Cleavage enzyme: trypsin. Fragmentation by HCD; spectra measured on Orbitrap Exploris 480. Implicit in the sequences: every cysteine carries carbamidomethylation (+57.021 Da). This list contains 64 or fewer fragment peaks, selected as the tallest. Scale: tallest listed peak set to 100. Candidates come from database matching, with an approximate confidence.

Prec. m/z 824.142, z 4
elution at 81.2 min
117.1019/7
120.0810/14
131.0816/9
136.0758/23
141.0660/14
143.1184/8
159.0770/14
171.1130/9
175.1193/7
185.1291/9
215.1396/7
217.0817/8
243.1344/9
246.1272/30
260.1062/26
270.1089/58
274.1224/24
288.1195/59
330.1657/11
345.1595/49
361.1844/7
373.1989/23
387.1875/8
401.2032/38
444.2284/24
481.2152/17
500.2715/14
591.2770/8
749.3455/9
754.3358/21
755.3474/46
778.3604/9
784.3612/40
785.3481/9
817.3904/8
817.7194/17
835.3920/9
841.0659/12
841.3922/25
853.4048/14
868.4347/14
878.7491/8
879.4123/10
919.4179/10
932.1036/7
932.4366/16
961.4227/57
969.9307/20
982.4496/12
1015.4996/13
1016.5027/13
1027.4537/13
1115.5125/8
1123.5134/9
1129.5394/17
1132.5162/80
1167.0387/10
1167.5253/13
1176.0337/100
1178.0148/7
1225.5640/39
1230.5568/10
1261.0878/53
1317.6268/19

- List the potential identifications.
    ASEIVCLAVSPLDTHGFEHTFEVYTEGER - high

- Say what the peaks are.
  {"y20++": 1176.0337, "y19++": 1132.5162, "b3": 288.1195, "b3-H2O": 270.1089, "y16-NH3++": 961.4227, "y22++": 1261.0878, "internal CLA": 345.1595, "y19+++": 755.3474, "y20+++": 784.3612, "y21++": 1225.5640, "b4": 401.2032, "internal CL-CO": 246.1272, "internal VC": 260.1062, "internal VCLA": 444.2284, "internal CL": 274.1224, "imm(Y)": 136.0758, "y6": 754.3358, "y16++": 969.9307, "y23++": 1317.6268, "y21+++ isotope": 817.7194, "y24+++ isotope": 932.4366, "y7": 853.4048, "b2-H2O": 141.0660, "imm(F)": 120.0810, "b2": 159.0770, "b5": 500.2715, "y17++": 1027.4537, "y20-NH3++": 1167.5253, "y8": 982.4496, "y22+++": 841.0659, "internal SEI": 330.1657, "y10": 1230.5568, "y15++": 919.4179, "y20-H2O++": 1167.0387, "internal AV": 171.1130, "y7-H2O": 835.3920, "y19-H2O++": 1123.5134, "internal EI": 243.1344, "a2": 131.0816, "internal LA": 185.1291, "internal SE": 217.0817, "internal AV-CO": 143.1184, "y23+++": 878.7491, "y21+++": 817.3904, "y5": 591.2770, "y1": 175.1193, "y24+++": 932.1036, "y3": 361.1844, "internal EI-CO": 215.1396}

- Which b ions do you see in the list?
  b2, b3, b4 and b5.

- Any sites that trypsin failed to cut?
  Zero.

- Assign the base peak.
  The ion y20++ gives the peak at m/z 1176.0337; it corresponds to the last 20 residues (SPLDTHGFEHTFEVYTEGER), charge 2+.

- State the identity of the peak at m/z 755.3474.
  That's y19+++ at m/z 755.3474, in other words the last 19 residues (PLDTHGFEHTFEVYTEGER), charge 3+.